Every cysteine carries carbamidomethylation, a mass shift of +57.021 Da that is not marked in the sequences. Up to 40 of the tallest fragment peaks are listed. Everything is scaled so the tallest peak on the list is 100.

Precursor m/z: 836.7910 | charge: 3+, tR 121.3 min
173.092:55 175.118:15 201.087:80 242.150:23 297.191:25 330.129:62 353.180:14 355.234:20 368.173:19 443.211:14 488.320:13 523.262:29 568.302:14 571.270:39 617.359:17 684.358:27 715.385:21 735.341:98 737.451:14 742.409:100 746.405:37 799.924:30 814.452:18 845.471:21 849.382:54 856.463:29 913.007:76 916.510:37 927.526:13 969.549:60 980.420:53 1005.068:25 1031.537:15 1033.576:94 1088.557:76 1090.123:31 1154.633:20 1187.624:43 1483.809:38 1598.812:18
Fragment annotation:
175.12,y1 +R
488.32,y4 +IIS
617.36,y5 +E
746.41,y6 +E
845.47,y7 +V
916.51,y8 +A
1031.54,y9 +D
1088.56,y10 +G
1187.62,y11 +V
1483.81,y14 +PAK
742.41,y14++
799.92,y15++ +D
856.46,y16++ +I
913.01,y17++ +I
969.55,y18++ +I
1005.07,y19++ +A
1033.58,y20++ +G
1090.12,y21++ +L
1154.63,y22++ +E
201.09,b2 +AE
330.13,b3 +E
443.21,b4 +L
571.27,b6 +GA
684.36,b7 +I
173.09,a2
242.15,LGA internal
297.19,PAK internal
355.23,LGAI internal
Sequence: AEELGAIIIDPAKVGDAVEEIISR 99%
PTMs: none
Calculated monoisotopic mass: 2507.3483 Da
Matched intensity: 75%
From protein: Acetoin reductase/2,3-butanediol dehydrogenase (BATR1942_00630, A0ABM5LTJ7)
Protein positions: 209-232
Organism: Bacillus atrophaeus

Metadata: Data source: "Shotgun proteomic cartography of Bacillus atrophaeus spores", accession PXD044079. Taxon: Bacillus atrophaeus ATCC 9372. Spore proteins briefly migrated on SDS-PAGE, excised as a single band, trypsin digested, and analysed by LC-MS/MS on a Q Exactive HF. The sample: strain: ATCC 9372; material: spores; extract: SDS-PAGE single band, trypsin digest. Peptides were generated by digestion with trypsin. Analysis was carried out on Q Exactive HF.